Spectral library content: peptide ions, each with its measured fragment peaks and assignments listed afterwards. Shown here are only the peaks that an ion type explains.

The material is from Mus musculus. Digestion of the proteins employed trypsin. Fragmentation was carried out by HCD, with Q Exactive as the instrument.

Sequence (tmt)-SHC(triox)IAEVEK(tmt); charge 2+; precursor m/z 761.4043
201.087 37 internal-AE
230.171 999 tag ion
289.208 110 a1
317.203 446 b1
376.276 701 y1
426.267 315 a2
436.252 121 b2-H2O
454.262 700 b2
487.309 60 y2-H2O
505.319 460 y2
604.388 380 y3
605.256 191 b3
715.420 53 y4-H2O
718.338 35 b4
733.431 208 y4
804.468 827 y5
917.552 258 y6
Match confidence: 90%

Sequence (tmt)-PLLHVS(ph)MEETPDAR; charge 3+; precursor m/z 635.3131
158.093 110 y1-NH3
175.119 245 y1
213.087 108 internal-PD
229.130 94 y2-NH3
230.171 455 tag ion
237.135 56 internal-HV
246.156 990 y2
284.124 39 internal-PDA
345.729 176 b4 2+
412.313 196 a2
429.775 220 b6-H3PO4 2+
440.308 646 b2
441.210 112 y4-NH3
458.235 63 y4
525.398 165 a3
553.392 999 b3
559.285 91 y5
559.816 57 b8-H3PO4 2+
624.337 34 b9-H3PO4 2+
662.456 77 a4
688.327 80 y6
690.452 167 b4
817.371 68 y7
948.410 44 y8
1017.431 103 y9-H3PO4
1116.499 61 y10-H3PO4
Match confidence: 99%